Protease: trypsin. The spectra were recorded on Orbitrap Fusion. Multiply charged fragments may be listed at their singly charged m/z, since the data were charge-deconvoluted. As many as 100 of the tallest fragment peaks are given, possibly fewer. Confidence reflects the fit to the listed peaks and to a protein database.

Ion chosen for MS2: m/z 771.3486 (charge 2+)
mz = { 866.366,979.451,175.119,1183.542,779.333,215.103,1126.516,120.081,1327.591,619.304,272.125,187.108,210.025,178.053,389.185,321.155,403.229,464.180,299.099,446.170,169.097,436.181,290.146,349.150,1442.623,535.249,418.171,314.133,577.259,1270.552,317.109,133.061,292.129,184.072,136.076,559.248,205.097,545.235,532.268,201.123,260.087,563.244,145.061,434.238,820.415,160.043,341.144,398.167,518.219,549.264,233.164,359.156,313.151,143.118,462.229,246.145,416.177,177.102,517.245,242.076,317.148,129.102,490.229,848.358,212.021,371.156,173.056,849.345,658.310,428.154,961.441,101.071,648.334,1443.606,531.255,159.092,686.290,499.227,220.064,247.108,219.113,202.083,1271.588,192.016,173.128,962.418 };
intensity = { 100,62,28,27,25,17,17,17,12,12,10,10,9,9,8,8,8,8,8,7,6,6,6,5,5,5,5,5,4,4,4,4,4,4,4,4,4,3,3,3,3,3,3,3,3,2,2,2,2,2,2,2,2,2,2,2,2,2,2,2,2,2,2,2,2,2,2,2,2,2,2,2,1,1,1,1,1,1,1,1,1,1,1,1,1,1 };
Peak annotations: 120.081 is imm(F); 145.061 is internal GS; 173.056 is internal DG; 173.128 is internal LS-CO; 175.119 is y1; 177.102 is internal GF-CO; 184.072 is internal GSG-H2O; 187.108 is a2; 201.123 is internal LS; 202.083 is internal GSG; 205.097 is internal GF; 215.103 is b2; 242.076 is internal DGS-H2O; 260.087 is internal DGS; 272.125 is b3; 290.146 is y2; 292.129 is internal SGF; 317.109 is internal DGSG; 341.144 is b4-H2O; 349.150 is internal GSGF; 359.156 is b4; 398.167 is b5-H2O; 403.229 is y3; 416.177 is b5; 490.229 is y8 2+; 532.268 is y4; 535.249 is a6; 545.235 is b6-H2O; 563.244 is b6; 619.304 is y5; 779.333 is y6; 848.358 is y7-H2O; 849.345 is y7-NH3; 866.366 is y7; 961.441 is y8-H2O; 962.418 is y8-NH3; 979.451 is y8; 1126.516 is y9; 1183.542 is y10; 1327.591 is y12; 1442.623 is y13
Match: VDGSGFLSC(+57.02)SELDR
Estimated confidence: high, 99%
PTMs: carbamidomethylation on C9 | Error: -0.1 ppm | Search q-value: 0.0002 | Order not fixed by the main ion series: none